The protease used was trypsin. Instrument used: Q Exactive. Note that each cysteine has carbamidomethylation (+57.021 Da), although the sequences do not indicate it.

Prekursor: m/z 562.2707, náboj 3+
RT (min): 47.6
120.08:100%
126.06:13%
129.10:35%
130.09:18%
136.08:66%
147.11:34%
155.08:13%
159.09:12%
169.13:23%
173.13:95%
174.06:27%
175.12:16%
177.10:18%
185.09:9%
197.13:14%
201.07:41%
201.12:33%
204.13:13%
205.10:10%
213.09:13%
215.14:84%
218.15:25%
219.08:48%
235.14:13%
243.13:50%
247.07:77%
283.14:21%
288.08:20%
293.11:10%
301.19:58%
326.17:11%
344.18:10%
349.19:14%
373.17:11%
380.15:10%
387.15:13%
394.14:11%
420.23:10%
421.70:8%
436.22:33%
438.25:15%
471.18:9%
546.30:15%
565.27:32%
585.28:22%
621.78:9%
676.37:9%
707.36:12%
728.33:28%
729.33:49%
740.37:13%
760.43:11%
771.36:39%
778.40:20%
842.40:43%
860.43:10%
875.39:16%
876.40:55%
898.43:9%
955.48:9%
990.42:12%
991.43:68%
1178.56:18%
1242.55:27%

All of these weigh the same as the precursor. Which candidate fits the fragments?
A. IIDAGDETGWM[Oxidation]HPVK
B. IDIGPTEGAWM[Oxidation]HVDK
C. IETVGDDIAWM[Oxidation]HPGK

C - IETVGDDIAWM[Oxidation]HPGK. Matching b and y ions: 2 for A, 1 for B and 13 for C.

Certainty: near certain, 99%
Peak identities: y1-H2O = 129.10, y1-NH3 = 130.09, y1 = 147.11, imm(W) = 159.09, y2 = 204.13, a2 = 215.14, b2 = 243.13, internal GDD = 288.08, y3 = 301.19, b3-H2O = 326.17, b3 = 344.18, internal TVGD = 373.17, internal VGDD = 387.15, y4-H2O = 420.23, y7^2 = 421.70, y4 = 438.25, internal WM[Oxidation]H = 471.18, y5 = 585.28, y11^2 = 621.78, y6-CH4SO = 707.36, y6 = 771.36, y7-CH4SO = 778.40, y7 = 842.40, y8 = 955.48, y11-CH4SO = 1178.56, y11 = 1242.55
Further peaks fit a co-eluting peptide: MDFYESMAK (2+, m/z 561.24): y2 = 218.15, b2 = 247.07, y3 = 349.19, b3 = 394.14, y4 = 436.22, y5 = 565.27, y6 = 728.33, y7 = 875.39, y8 = 990.42